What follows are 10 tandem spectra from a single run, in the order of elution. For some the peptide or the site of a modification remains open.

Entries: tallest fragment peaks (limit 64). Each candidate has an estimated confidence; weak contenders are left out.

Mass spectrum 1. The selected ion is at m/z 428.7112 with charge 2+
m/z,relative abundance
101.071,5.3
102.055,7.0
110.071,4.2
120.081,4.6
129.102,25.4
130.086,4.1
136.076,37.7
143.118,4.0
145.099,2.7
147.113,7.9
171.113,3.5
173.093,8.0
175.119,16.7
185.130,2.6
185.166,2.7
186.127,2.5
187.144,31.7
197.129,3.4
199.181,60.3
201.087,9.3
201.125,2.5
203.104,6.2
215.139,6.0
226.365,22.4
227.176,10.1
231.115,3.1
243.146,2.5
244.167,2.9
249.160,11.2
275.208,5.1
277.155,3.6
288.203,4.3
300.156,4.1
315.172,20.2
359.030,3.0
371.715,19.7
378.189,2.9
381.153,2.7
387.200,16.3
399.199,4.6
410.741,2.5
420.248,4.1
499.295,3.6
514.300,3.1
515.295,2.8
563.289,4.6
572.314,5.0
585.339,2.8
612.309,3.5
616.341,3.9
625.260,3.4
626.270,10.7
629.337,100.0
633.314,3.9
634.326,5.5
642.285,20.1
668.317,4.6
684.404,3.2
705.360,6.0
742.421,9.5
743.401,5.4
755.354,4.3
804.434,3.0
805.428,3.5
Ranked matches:
  TLNEHDK	60%
Ion assignments: [(102.055, "immonium E"), (110.071, "immonium H"), (129.102, "y_1-H2O+"), (130.086, "y_1-NH3+"), (147.113, "y_1+"), (187.144, "a_2+"), (197.129, "b_2-H2O+"), (215.139, "b_2+"), (378.189, "y_6++"), (399.199, "y_3+"), (625.260, "y_5-NH3+"), (642.285, "y_5+")]

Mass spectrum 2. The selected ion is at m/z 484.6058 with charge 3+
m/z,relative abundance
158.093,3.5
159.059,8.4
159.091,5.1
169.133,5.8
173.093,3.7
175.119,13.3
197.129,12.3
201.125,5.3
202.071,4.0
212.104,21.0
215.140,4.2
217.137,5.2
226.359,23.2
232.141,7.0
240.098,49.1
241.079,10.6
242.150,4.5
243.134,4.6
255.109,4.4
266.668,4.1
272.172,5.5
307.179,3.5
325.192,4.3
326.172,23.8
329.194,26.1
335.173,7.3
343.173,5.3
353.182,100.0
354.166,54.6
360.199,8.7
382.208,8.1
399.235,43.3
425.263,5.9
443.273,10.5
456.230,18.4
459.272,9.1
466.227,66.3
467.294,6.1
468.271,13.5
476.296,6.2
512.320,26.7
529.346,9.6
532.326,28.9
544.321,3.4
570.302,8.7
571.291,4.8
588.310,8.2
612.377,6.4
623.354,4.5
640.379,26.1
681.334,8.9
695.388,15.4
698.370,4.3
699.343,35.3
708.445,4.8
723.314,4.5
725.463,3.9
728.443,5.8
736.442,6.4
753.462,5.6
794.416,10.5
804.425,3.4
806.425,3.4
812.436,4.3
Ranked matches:
  RLELQLQ[-17.0265]EVQGR	75%
Ion assignments: [(158.093, "y_1-NH3+"), (175.119, "y_1+"), (232.141, "y_2+"), (343.173, "y_3-NH3+"), (353.182, "int. QLQ[-17.0265]"), (354.166, "int. LQ[-17.0265]E"), (360.199, "y_3+"), (382.208, "b_3-NH3+"), (399.235, "b_3+"), (459.272, "y_4+"), (512.320, "b_4+"), (570.302, "y_5-H2O+"), (588.310, "y_5+"), (623.354, "b_5-NH3+"), (640.379, "b_5+"), (681.334, "y_6-H2O+"), (699.343, "y_6+"), (725.463, "a_6+"), (736.442, "b_6-NH3+"), (753.462, "b_6+"), (794.416, "y_7-H2O+"), (812.436, "y_7+")]

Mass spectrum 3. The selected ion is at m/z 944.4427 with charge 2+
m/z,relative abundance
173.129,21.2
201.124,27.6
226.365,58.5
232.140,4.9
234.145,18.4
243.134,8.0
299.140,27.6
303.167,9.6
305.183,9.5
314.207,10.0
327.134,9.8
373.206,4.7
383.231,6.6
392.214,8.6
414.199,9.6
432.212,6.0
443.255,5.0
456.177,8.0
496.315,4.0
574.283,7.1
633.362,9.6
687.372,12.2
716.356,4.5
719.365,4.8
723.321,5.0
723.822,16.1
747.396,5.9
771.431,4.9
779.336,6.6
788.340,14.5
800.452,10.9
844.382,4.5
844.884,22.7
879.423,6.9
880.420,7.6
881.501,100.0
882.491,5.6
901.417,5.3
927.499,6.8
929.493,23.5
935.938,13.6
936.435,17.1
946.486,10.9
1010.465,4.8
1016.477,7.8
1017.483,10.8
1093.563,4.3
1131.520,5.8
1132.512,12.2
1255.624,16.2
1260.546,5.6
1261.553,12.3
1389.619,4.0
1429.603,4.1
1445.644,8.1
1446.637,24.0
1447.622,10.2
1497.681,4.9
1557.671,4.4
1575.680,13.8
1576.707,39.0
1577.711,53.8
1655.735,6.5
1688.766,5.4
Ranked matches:
  SLLEGQEDHYNN[-17.0265]LSASK	35%
  SLLEGQEDHYN[-17.0265]NLSASK	35%
Ion assignments (first sequence): [(173.129, "a_2+"), (201.124, "b_2+"), (234.145, "y_2+"), (305.183, "y_3+"), (314.207, "b_3+"), (392.214, "y_4+"), (443.255, "b_4+"), (716.356, "y_7+"), (723.321, "y_13++"), (779.336, "y_14-NH3++"), (844.382, "y_15++"), (879.423, "y_8+"), (880.420, "y_8+ isotope"), (935.938, "precursor-NH3++"), (936.435, "precursor-NH3++ isotope"), (1016.477, "y_9+"), (1131.520, "y_10+"), (1260.546, "y_11+"), (1445.644, "y_13+"), (1557.671, "y_14-NH3+")]

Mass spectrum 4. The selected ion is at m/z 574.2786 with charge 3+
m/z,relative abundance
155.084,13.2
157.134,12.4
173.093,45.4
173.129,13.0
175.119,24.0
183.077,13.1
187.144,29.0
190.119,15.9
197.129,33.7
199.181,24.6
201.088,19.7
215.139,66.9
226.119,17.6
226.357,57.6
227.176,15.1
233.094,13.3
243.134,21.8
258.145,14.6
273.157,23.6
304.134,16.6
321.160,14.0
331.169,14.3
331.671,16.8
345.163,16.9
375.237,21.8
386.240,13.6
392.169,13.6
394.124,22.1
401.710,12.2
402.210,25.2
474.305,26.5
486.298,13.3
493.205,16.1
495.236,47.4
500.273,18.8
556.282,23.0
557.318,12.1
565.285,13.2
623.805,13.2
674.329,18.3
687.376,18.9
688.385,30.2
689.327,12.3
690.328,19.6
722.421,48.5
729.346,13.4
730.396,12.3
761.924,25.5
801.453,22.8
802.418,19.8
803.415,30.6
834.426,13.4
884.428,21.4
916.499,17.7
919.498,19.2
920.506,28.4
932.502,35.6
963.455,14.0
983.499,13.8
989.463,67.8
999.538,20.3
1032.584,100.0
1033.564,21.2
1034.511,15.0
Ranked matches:
  ELMTGSLPYSHIGC[+57.0215]R	99%
Modified residues: carbamidomethylation on C14
Intensity explained: 19%
Protein match: Serine/threonine-protein kinase A-Raf (ARAF, P10398)
Protein positions: 501-515
Ion assignments: [(175.119, "y_1+"), (215.139, "a_2+"), (243.134, "b_2+"), (392.169, "y_3+"), (495.236, "y_8++"), (623.805, "y_11++"), (674.329, "y_12++"), (729.346, "y_6+"), (989.463, "y_8+")]

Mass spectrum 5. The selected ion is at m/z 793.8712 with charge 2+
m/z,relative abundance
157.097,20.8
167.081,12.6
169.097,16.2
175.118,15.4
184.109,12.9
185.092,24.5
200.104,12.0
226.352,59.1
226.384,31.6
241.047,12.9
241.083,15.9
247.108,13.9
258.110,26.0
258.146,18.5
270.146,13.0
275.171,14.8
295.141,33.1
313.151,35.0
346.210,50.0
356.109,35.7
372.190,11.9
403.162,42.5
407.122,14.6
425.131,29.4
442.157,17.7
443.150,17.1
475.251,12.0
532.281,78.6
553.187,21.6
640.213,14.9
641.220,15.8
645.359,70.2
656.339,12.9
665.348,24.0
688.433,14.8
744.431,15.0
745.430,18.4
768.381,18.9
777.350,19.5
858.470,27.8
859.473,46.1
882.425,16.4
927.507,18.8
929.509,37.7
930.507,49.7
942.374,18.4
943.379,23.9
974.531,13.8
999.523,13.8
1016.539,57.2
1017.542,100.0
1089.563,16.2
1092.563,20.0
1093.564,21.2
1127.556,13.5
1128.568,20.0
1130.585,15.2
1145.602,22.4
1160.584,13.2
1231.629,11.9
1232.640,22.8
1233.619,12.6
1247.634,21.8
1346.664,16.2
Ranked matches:
  [+27.9949]-DDPSQSANVLGEAQK	85%
Modified residues: formylation on the N-terminus
Intensity explained: 40%
Protein match: Immunoglobulin G-binding protein A (spa, P38507)
Protein positions: 70-84
Ion assignments: [(241.047, "b_2-H2O+"), (258.110, "int. GEA"), (258.146, "y_2-NH3+"), (275.171, "y_2+"), (295.141, "int. PSQ-H2O"), (313.151, "int. PSQ"), (346.210, "y_3+"), (356.109, "b_3+"), (372.190, "int. SANV"), (425.131, "b_4-H2O+"), (475.251, "y_4+"), (532.281, "y_5+"), (553.187, "b_5-H2O+"), (645.359, "y_6+"), (656.339, "y_13-NH3++"), (744.431, "y_7+"), (858.470, "y_8+"), (929.509, "y_9+"), (942.374, "b_9+"), (999.523, "y_10-NH3+"), (1016.539, "y_10+"), (1231.629, "y_12+")]

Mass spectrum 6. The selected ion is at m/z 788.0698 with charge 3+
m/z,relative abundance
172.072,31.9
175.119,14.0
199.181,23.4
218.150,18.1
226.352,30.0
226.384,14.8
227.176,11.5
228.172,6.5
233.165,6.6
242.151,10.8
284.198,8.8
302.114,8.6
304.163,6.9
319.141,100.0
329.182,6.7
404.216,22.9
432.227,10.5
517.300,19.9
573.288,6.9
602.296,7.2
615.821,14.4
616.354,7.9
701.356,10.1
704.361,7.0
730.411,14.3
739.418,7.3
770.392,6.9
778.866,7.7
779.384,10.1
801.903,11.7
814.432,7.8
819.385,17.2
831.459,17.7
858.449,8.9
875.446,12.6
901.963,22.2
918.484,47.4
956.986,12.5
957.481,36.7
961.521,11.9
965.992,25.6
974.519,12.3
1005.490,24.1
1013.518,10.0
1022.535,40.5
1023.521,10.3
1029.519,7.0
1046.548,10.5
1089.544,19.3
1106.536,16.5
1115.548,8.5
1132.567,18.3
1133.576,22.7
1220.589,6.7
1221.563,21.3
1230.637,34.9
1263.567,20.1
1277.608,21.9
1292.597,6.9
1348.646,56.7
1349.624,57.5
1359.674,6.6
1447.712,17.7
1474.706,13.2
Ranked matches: unknown

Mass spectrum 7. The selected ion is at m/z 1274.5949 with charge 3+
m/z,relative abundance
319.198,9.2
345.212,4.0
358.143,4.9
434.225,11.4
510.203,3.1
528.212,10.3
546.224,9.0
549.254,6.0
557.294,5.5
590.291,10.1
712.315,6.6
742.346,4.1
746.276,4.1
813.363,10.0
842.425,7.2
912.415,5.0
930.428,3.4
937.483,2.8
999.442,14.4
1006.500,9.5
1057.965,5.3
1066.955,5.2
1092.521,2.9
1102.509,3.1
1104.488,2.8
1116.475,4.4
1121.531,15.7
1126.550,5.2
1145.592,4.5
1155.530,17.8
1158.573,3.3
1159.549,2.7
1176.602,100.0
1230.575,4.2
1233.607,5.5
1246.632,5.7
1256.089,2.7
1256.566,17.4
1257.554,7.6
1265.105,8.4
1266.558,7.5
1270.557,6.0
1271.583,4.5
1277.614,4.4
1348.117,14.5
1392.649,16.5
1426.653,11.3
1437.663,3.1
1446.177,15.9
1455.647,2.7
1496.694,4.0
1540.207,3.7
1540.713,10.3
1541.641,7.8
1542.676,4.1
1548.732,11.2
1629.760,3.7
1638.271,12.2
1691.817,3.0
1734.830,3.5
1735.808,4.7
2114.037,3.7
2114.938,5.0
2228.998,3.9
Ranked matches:
  MPESTPVSTPVPSPEYVTTEVHTHDMEPSTPDTPK selected as M+1	90%
Modified residues: none
Intensity explained: 26%
Protein match: SUN domain-containing ossification factor (SUCO, Q9UBS9)
Protein positions: 539-573
Ion assignments: [(345.212, "y_3+"), (358.143, "b_3+"), (528.212, "b_5-H2O+"), (546.224, "b_5+"), (557.294, "y_5+"), (742.346, "b_7+"), (842.425, "y_8+"), (912.415, "b_9-H2O+"), (930.428, "b_9+"), (1102.509, "y_10+"), (1126.550, "b_11+"), (1230.575, "y_34+++"), (1256.089, "y_22++"), (1348.117, "y_24++"), (1437.663, "y_26-NH3++"), (1446.177, "y_26++"), (1455.647, "y_13+"), (1496.694, "y_27++"), (1540.207, "y_28++"), (1540.713, "y_28++ isotope"), (1629.760, "y_30-NH3++"), (1638.271, "y_30++")]

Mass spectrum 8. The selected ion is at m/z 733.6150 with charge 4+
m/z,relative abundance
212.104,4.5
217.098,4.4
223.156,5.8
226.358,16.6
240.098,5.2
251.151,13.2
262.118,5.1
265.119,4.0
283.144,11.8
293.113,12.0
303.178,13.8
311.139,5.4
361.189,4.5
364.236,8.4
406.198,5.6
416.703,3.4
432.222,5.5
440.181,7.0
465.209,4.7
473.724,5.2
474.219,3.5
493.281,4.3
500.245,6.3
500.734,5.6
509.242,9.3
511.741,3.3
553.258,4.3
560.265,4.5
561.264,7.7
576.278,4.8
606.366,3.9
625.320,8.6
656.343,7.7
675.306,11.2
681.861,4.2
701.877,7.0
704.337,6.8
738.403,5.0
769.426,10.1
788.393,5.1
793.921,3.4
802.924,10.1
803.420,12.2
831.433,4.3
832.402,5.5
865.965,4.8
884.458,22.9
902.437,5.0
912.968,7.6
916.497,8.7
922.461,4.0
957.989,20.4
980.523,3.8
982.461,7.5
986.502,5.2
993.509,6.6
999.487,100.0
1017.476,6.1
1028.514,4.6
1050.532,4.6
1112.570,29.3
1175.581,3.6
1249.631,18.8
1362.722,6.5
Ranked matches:
  FNK[+57.0215]EQQNAFYEILHLPNLNEEQR	50%
  FNKE[+57.0215]QQNAFYEILHLPNLNEEQR	20%
Ion assignments (first sequence): [(212.104, "int. PN"), (223.156, "int. LH-CO"), (251.151, "int. LH"), (262.118, "b_2+"), (265.119, "int. YE-CO"), (283.144, "int. FY-CO"), (293.113, "int. YE"), (303.178, "y_2+"), (311.139, "int. FY"), (364.236, "int. ILH"), (406.198, "int. YEI"), (416.703, "b_6++"), (432.222, "y_3+"), (440.181, "int. FYE"), (465.209, "b_7-NH3++"), (473.724, "b_7++"), (493.281, "int. EILH"), (500.245, "y_8++"), (500.734, "b_8-NH3++"), (509.242, "b_8++"), (561.264, "y_4+"), (576.278, "b_4+"), (625.320, "y_10++"), (675.306, "y_5+"), (681.861, "y_11++"), (704.337, "b_5+"), (738.403, "y_12++"), (788.393, "y_6+"), (793.921, "y_13-H2O++"), (802.924, "y_13++"), (803.420, "y_13++ isotope"), (832.402, "b_6+"), (884.458, "y_14++"), (902.437, "y_7+"), (957.989, "y_15++"), (982.461, "y_8-NH3+"), (993.509, "y_16++"), (999.487, "y_8+"), (1017.476, "b_8+"), (1050.532, "y_17++"), (1112.570, "y_9+"), (1249.631, "y_10+"), (1362.722, "y_11+")]

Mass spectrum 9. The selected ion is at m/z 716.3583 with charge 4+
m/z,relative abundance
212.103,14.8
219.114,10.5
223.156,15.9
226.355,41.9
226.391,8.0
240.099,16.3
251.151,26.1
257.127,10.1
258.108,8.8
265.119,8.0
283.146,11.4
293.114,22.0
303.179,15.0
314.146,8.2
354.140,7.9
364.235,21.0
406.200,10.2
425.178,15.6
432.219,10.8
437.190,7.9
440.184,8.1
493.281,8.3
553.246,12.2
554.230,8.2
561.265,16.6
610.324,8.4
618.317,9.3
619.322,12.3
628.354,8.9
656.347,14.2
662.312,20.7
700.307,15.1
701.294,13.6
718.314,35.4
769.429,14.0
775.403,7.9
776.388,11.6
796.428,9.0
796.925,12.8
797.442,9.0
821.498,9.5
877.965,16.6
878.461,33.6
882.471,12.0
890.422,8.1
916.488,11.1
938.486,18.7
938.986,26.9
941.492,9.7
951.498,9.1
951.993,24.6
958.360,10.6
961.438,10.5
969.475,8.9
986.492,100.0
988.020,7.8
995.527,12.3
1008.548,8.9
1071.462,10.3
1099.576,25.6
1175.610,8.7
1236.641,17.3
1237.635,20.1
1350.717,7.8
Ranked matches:
  FN[+0.9840]KEQQNAFYEILHLPNLTEEQR	35%
  FNKEQQN[+0.9840]AFYEILHLPNLTEEQR	35%
  FNKEQQ[+0.9840]NAFYEILHLPNLTEEQR	10%
  FNKEQ[+0.9840]QNAFYEILHLPNLTEEQR	10%
Protein match: Immunoglobulin G-binding protein A (spa, P38507)
Protein positions: 274-296
Ion assignments (first sequence): [(303.179, "y_2+"), (314.146, "int. QNA"), (364.235, "int. ILH"), (406.200, "int. YEI"), (432.219, "y_3+"), (437.190, "b_7-NH3++"), (440.184, "int. FYE"), (493.281, "int. EILH"), (561.265, "y_4+"), (662.312, "y_5+"), (775.403, "y_6+"), (796.428, "y_13++"), (796.925, "y_13++ isotope"), (877.965, "y_14++"), (878.461, "y_14++ isotope"), (951.498, "y_15++"), (961.438, "b_8+"), (969.475, "y_8-NH3+"), (986.492, "y_8+"), (1099.576, "y_9+"), (1236.641, "y_10+"), (1237.635, "y_10+ isotope")]

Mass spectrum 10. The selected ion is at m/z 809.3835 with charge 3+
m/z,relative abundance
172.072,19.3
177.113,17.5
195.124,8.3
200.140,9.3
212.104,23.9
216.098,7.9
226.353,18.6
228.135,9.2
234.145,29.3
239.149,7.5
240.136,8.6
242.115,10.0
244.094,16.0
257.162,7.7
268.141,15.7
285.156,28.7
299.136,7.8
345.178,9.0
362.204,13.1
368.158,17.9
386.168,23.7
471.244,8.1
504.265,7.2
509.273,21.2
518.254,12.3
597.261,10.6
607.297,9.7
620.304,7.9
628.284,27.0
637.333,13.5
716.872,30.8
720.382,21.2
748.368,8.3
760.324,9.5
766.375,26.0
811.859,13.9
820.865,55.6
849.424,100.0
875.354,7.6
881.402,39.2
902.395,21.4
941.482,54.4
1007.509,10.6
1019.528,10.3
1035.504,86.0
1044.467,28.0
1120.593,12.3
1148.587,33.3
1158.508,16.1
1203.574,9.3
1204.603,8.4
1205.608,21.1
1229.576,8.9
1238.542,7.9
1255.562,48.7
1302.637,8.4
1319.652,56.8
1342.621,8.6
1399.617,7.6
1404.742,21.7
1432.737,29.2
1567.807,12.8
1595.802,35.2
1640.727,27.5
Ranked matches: not identified

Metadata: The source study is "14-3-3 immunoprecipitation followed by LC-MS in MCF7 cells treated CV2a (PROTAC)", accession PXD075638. Sample origin: Homo sapiens. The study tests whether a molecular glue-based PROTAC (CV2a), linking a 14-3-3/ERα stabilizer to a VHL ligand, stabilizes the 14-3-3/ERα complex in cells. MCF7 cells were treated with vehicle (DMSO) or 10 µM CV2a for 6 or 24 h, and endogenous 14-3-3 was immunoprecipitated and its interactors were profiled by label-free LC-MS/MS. Conditions of this sample: strain: MCF7; material: cells; extract: pan-14-3-3 immunoprecipitation. Proteolytic enzyme: trypsin. Instrument: Orbitrap Exploris 480, HCD.